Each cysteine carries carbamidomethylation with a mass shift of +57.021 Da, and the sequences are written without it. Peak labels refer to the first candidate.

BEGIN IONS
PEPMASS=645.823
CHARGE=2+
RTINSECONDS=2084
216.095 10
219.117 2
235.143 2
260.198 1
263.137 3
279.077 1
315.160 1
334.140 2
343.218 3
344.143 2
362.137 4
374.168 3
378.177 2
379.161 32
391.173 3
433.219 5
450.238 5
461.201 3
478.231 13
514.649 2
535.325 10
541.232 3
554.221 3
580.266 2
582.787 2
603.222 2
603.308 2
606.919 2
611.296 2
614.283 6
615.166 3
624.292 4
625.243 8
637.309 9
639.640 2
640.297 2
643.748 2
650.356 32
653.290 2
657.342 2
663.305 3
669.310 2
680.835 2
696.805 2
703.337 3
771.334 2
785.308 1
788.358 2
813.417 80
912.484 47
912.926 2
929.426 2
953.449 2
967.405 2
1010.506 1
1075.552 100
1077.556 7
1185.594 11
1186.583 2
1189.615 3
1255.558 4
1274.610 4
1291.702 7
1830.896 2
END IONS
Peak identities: 260.198 is y2 | 362.137 is b3-NH3 | 379.161 is b3 | 450.238 is a4 | 461.201 is b4-NH3 | 478.231 is b4 | 535.325 is y5 | 541.232 is internal-YVYD | 637.309 is precursor-NH3++ | 650.356 is y6 | 813.417 is y7 | 912.484 is y8 | 1075.552 is y9 | 1185.594 is y10-H2O | 1186.583 is y10-NH3
Top candidate: SQYVYDAGFIK
Estimated probability: 99%
PTMs: none; Calculated monoisotopic mass: 1289.6292 Da; Cleavages seen: 6 of 10; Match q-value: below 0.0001; Species: Flavobacterium johnsoniae; Neutral mass: 1289.631 Da; Stretches of unproven order: S1-Q2, A7-F9, I10-K11

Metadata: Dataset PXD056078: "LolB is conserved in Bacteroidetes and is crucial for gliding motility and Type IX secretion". The material is from Flavobacterium johnsoniae. Proteolysis: trypsin. Spectrometer: timsTOF Pro.